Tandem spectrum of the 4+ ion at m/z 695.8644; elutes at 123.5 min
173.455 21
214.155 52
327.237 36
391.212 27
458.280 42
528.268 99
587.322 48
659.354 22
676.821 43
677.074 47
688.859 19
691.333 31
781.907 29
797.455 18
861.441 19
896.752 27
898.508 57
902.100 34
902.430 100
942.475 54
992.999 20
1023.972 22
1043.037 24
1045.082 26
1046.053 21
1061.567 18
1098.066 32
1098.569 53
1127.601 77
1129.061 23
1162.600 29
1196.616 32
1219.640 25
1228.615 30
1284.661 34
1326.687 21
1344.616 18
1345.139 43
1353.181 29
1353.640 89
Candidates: {"VPLMELPTYTGSVYPTVKPYHYPK": "firm"}
Modified residues: none
Molecular formula: C133H198N28O35S
Monoisotopic mass: 2779.4295 Da
Cleavages seen: 12 of 23
From protein: A-type potassium channel modulatory protein DPP6 (Dpp6, Q9Z218)
Location: 262-285
Taxon: Mus musculus
Neutral mass: 2779.428 Da
Order not shown by the fragments: V1-P2, L6-P7, T10-G11, S12-V13, Y14-P19, Y22-K24
What each peak is:
214.155 c2
327.237 c3
391.212 z3
458.280 c4
528.268 z4
587.322 c5
688.859 z11++
691.333 z5
781.907 z13++
797.455 c7
898.508 c8
942.475 z16++
992.999 z17++
1046.053 c19++
1061.567 c9
1098.066 z19++
1098.569 z19++ 13C
1127.601 c20++
1219.640 c11
1284.661 z22++

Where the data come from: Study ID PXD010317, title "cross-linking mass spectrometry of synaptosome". The sample material stems from Mus musculus. Recorded for this sample: run type: fraction series; strain: C57BL/6; material: hippocampus; extract: synaptosome fraction; treatment: DSSO cross-linking; fraction: SCX fraction 17. Proteins were proteolysed with trypsin. Instrument: LTQ Orbitrap Elite; fragmentation: ETD.